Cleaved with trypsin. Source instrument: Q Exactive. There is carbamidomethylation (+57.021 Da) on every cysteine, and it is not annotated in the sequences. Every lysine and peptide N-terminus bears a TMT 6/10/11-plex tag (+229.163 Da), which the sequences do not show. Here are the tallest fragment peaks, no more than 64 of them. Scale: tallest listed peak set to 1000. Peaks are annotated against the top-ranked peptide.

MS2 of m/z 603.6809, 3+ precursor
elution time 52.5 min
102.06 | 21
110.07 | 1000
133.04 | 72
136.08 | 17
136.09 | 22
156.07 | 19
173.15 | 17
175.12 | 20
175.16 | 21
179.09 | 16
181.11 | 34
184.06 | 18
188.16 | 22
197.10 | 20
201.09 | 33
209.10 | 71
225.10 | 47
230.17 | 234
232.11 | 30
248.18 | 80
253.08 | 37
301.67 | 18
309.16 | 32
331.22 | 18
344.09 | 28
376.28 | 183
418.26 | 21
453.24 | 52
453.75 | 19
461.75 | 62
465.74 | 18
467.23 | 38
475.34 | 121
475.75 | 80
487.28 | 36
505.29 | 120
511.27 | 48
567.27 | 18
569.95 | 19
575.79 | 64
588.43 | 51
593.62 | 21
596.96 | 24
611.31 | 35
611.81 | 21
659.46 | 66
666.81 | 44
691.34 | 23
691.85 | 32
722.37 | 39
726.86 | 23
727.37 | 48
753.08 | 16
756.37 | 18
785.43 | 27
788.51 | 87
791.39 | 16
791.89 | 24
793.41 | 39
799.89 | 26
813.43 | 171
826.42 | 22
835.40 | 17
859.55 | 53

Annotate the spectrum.
376.28 → y1 +K
475.34 → y2 +V
588.43 → y3 +I
659.46 → y4 +A
788.51 → y5 +E
859.55 → y6 +A
813.43 → b6
475.75 → b7^2 +H
511.27 → b8^2 +A
575.79 → b9^2 +E
611.31 → b10^2 +A
467.23 → b7-NH3^2
567.27 → b9-NH3^2
785.43 → a6
181.11 → internal HA-CO
201.09 → internal AE
209.10 → internal HA
309.16 → internal PPN
102.06 → immonium E
110.07 → immonium H
230.17 → tag ion

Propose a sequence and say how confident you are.
STSPPNHAEAIVK
Confidence in the match: firm
Could also be: n/a

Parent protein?
Apolipoprotein B (APOB, E1BNR0), residues 312 to 324.